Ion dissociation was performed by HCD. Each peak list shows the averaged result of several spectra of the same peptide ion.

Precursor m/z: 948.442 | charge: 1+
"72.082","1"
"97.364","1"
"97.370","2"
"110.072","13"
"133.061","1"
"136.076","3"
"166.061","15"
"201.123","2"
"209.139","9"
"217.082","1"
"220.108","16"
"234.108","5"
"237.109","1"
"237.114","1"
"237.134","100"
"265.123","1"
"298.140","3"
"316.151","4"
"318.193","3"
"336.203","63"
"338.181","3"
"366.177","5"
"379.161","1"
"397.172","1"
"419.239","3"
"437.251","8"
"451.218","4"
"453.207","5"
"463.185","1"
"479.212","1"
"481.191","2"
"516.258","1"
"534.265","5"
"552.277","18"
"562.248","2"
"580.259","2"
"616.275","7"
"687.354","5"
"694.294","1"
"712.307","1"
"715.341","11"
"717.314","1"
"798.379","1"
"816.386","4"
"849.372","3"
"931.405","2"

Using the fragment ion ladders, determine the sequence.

Precursor (1+) at m/z 948.442: neutral mass 947.435 Da.

y ions: C-terminus first, starting mass water plus a proton (19.018):
y1 133.061: +114.043 = N
y2 234.108: +101.047 = T
y3 397.172: +163.064 = Y
y? 712.307: +315.135 = tentatively E + W, order unknown
y? 849.372: +137.065 = H
From the last y ion to the whole peptide (MH+): 99.07 = V

b series (read from the N-terminus; start 1.007, a proton):
b2 237.134: +236.127 = tentatively H + V, order unknown
b3 336.203: +99.069 = V
b4 437.251: +101.048 = T
b5 552.277: +115.026 = D
b6 715.341: +163.064 = Y
b7 816.386: +101.045 = T
Last b ion to whole peptide (MH+, less water): 114.05 = N

The peptide in the match is VHVTDYTN, at 947.435 Da by calculation.

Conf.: high
Peak identities: 133.061 y1+ +N; 234.108 y2+ +T; 397.172 y3+ +Y; 712.307 y6+ +VTD; 849.372 y7+ +H; 237.134 b2+ +VH; 336.203 b3+ +V; 437.251 b4+ +T; 552.277 b5+ +D; 715.341 b6+ +Y; 816.386 b7+ +T; 379.161 y3-H2O+; 419.239 b4-H2O+; 534.265 b5-H2O+; 798.379 b7-H2O+; 209.139 a2+; 687.354 a6+; 931.405 precursor-NH3+; 201.123 internal-VT; 217.082 internal-TD; 265.123 internal-YT; 298.140 internal-VTD-H2O; 316.151 internal-VTD; 338.181 internal-HVT; 453.207 internal-HVTD; 479.212 internal-VTDY; 481.191 internal-TDYT; 72.082 imm(V); 110.072 imm(H); 136.076 imm(Y)